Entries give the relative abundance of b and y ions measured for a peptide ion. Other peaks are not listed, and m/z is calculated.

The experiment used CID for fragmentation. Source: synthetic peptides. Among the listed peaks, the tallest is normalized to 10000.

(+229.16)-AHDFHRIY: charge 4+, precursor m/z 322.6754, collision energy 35
182.081 -> 2600 y1
219.637 -> 5200 b2²⁺
277.150 -> 10000 b3²⁺
279.812 -> 2600 b5³⁺
284.145 -> 500 y6³⁺
294.666 -> 1899 y4²⁺
295.165 -> 1400 y2
301.207 -> 1801 b1
329.831 -> 400 y7³⁺
331.845 -> 10000 b6³⁺
350.684 -> 700 b4²⁺
368.200 -> 8701 y5²⁺
369.540 -> 4600 b7³⁺
419.214 -> 500 b5²⁺
425.714 -> 3701 y6²⁺
438.266 -> 1200 b2
451.266 -> 2700 y3
494.243 -> 500 y7²⁺
497.264 -> 2600 b6²⁺
553.293 -> 1700 b3
553.806 -> 700 b7²⁺
588.325 -> 500 y4

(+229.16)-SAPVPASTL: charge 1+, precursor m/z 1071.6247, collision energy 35
317.202 -> 500 b1
388.239 -> 2000 b2
485.292 -> 1100 b3
488.271 -> 2800 y5
584.361 -> 10000 b4
681.413 -> 300 b5
684.393 -> 1400 y7
752.450 -> 2600 b6
755.430 -> 900 y8
839.482 -> 2100 b7
940.530 -> 2000 b8

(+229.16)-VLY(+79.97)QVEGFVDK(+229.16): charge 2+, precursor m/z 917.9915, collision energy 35
329.239 -> 2600 b1
376.276 -> 9502 y1
442.323 -> 2200 b2
491.303 -> 2400 y2
590.371 -> 2100 y3
685.352 -> 2300 b3
737.440 -> 1600 y4
794.461 -> 9902 y5
813.411 -> 4800 b4
923.504 -> 1700 y6
1022.572 -> 2900 y7
1041.522 -> 8198 b6
1098.543 -> 1600 b7
1150.631 -> 1801 y8
1245.612 -> 3201 b8
1344.680 -> 3000 b9
1393.660 -> 2400 y9
1459.707 -> 10000 b10
1506.744 -> 5200 y10

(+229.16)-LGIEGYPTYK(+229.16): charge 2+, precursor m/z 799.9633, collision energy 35
343.254 -> 1200 b1
376.276 -> 1801 y1
400.276 -> 1801 b2
513.360 -> 2100 b3
539.339 -> 1200 y2
640.387 -> 500 y3
642.402 -> 4199 b4
699.424 -> 2400 b5
737.440 -> 10000 y4
862.487 -> 5801 b6
900.503 -> 1100 y5
957.524 -> 5000 y6
959.540 -> 200 b7
1060.588 -> 600 b8
1086.567 -> 2300 y7
1199.651 -> 500 y8
1223.651 -> 600 b9
1256.672 -> 2400 y9

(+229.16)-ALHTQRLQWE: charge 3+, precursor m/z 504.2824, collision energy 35
148.060 -> 300 y1
276.179 -> 800 b3²⁺
301.207 -> 300 b1
326.703 -> 900 b4²⁺
334.140 -> 1300 y2
390.732 -> 100 b5²⁺
414.291 -> 1400 b2
430.225 -> 200 y6²⁺
462.198 -> 200 y3
468.782 -> 1200 b6²⁺
480.749 -> 700 y7²⁺
525.325 -> 500 b7²⁺
551.350 -> 1400 b3
575.282 -> 600 y4
589.354 -> 10000 b8²⁺
682.393 -> 3701 b9²⁺
731.383 -> 400 y5
859.442 -> 600 y6
960.490 -> 700 y7

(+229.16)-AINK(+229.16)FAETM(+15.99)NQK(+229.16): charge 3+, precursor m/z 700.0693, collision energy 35
516.834 -> 3333 b5²⁺
552.352 -> 6665 b6²⁺
616.874 -> 10000 b7²⁺
618.377 -> 3333 y3
667.398 -> 6665 b8²⁺

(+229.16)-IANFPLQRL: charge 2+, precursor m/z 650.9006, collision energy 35
288.203 -> 400 y2
343.254 -> 4199 b1
387.237 -> 400 y6²⁺
414.291 -> 2800 b2
416.262 -> 800 y3
444.259 -> 300 y7²⁺
479.777 -> 300 y8²⁺
528.334 -> 6299 b3
529.346 -> 1899 y4
585.353 -> 10000 b8²⁺
626.398 -> 4500 y5
675.403 -> 7500 b4
772.456 -> 600 b5
773.467 -> 2600 y6
885.540 -> 3601 b6
887.510 -> 3601 y7
958.547 -> 9199 y8
1013.598 -> 2000 b7

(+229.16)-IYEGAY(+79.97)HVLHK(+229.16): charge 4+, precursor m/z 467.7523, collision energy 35
257.171 -> 1000 y2²⁺
288.187 -> 400 y5³⁺
313.713 -> 600 y3²⁺
343.254 -> 2500 b1
363.247 -> 700 y4²⁺
369.197 -> 1600 y6³⁺
376.276 -> 3201 y1
392.876 -> 1801 y7³⁺
411.883 -> 10000 y8³⁺
431.777 -> 2300 y5²⁺
454.897 -> 700 y9³⁺
498.244 -> 1200 b10³⁺
506.318 -> 3201 b2
509.252 -> 200 y10³⁺
513.335 -> 800 y2
553.292 -> 4700 y6²⁺
572.257 -> 800 b7²⁺
588.810 -> 2800 y7²⁺
617.321 -> 6001 y8²⁺
621.792 -> 700 b8²⁺
626.419 -> 500 y3
635.360 -> 2900 b3
678.334 -> 700 b9²⁺
681.842 -> 100 y9²⁺
692.382 -> 1000 b4
763.419 -> 600 b5

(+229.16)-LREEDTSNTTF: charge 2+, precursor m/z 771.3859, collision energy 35
267.134 -> 779 y2
343.254 -> 260 b1
368.182 -> 260 y3
436.737 -> 2598 b5²⁺
482.225 -> 260 y4
487.261 -> 1169 b6²⁺
499.355 -> 649 b2
530.777 -> 260 b7²⁺
569.257 -> 130 y5
600.262 -> 260 y10²⁺
628.398 -> 779 b3
638.323 -> 7793 b9²⁺
670.304 -> 1169 y6
688.846 -> 10000 b10²⁺
872.468 -> 4417 b5
914.374 -> 130 y8
973.515 -> 390 b6
1043.416 -> 649 y9
1060.547 -> 390 b7
1174.590 -> 779 b8
1199.517 -> 130 y10
1275.638 -> 390 b9

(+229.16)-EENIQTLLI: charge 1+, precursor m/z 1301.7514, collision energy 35
488.255 -> 400 b2
602.298 -> 1100 b3
715.382 -> 1700 b4
843.441 -> 2600 b5
944.489 -> 3000 b6
1057.573 -> 7500 b7
1170.657 -> 10000 b8